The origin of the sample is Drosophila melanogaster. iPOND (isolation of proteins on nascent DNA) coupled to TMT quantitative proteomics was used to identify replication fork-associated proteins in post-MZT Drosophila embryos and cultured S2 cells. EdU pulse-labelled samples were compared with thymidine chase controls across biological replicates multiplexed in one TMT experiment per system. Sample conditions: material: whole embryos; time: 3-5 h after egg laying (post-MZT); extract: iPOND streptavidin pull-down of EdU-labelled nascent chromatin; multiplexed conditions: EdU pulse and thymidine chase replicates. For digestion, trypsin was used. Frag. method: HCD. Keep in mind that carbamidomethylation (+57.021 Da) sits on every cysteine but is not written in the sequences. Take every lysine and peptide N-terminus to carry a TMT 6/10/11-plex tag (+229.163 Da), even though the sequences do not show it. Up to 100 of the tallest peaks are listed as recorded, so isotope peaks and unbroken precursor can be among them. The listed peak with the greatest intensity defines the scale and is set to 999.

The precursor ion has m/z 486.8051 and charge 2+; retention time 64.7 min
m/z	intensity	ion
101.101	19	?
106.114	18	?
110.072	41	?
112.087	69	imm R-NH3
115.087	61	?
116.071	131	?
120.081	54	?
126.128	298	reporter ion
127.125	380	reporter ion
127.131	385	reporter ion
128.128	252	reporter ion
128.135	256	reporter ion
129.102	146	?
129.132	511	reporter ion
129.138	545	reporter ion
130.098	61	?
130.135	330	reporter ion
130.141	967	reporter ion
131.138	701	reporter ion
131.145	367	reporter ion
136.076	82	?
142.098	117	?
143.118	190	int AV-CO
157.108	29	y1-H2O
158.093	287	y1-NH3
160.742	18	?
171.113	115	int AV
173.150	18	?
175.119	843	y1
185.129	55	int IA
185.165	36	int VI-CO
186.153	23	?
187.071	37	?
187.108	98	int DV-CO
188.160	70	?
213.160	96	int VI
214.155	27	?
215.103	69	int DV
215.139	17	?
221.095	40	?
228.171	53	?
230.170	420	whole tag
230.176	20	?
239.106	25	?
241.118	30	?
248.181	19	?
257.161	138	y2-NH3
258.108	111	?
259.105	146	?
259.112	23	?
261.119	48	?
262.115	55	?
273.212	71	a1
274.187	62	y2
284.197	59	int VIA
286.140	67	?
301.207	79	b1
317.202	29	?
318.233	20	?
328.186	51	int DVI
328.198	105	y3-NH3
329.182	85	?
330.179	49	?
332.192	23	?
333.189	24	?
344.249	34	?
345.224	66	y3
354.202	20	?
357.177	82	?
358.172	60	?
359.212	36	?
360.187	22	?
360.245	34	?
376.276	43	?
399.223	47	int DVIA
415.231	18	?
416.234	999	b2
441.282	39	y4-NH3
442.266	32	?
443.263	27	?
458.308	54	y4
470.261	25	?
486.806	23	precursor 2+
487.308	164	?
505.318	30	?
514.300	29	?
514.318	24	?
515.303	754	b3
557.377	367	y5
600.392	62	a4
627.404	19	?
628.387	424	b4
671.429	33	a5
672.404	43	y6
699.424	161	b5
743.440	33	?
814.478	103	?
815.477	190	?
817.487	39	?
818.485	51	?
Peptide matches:
#1 ADVIAVR (confident)
PTMs: only the fixed ones
Calculated mass: 971.5967 Da
Error: -1.1 ppm
Matched intensity: 79%
Bonds covered: 6 of 6
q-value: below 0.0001
Observed mass: 971.596 Da
Stretches of unproven order: none